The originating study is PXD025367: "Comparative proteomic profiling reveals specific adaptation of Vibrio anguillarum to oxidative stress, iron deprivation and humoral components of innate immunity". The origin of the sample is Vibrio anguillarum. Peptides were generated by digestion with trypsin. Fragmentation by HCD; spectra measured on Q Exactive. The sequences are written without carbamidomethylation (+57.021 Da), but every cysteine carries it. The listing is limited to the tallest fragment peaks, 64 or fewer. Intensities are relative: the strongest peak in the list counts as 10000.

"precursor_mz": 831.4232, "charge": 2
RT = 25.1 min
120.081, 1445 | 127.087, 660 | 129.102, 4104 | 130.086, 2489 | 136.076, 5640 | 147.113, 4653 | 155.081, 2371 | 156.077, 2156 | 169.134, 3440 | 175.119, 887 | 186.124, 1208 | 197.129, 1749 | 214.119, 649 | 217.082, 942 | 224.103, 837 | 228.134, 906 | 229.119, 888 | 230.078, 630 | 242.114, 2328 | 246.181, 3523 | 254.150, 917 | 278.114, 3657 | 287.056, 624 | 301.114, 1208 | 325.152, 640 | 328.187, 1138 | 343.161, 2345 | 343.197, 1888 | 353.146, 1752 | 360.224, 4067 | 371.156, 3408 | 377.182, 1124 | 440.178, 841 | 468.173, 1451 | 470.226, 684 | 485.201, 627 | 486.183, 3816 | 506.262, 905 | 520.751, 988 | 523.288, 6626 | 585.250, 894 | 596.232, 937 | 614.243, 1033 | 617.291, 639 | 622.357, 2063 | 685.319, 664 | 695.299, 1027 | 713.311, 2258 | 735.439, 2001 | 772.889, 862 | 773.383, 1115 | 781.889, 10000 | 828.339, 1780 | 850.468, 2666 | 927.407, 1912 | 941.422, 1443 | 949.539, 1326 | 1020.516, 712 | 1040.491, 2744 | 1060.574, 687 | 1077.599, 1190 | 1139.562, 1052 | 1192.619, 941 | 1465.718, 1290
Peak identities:
147.113 y1
246.181 y2
360.224 y3
523.288 y4
622.357 y5
735.439 y6
850.468 y7
949.539 y8
1077.599 y9
1192.619 y10
1465.718 y13
781.889 y14^2+
197.129 b2
254.150 b3
470.226 b5
585.250 b6
713.311 b7
927.407 b9
1040.491 b10
1139.562 b11
129.102 y1-18
130.086 y1-17
343.197 y3-17
506.262 y4-17
1060.574 y9-17
772.889 y14-18^2+
773.383 y14-17^2+
695.299 b7-18
169.134 a2
685.319 a7
127.087 internal PG-28
155.081 internal PG
186.124 internal NV-28
214.119 internal NV
217.082 internal SE
224.103 internal PGS-18
228.134 internal QV
229.119 internal DL
242.114 internal PGS
278.114 internal YN
328.187 internal VDL
343.161 internal DQV
371.156 internal PGSE
377.182 internal VYN
486.183 internal PGSED
614.243 internal PGSEDQ
136.076 imm(Y)
First choice: VPGSEDQVDLVYNVK [99%]
Modifications: none; Formula: C73H116N18O26; Intensity explained: 85%; Bonds covered: 13 of 14; Measured neutral mass: 1660.832 Da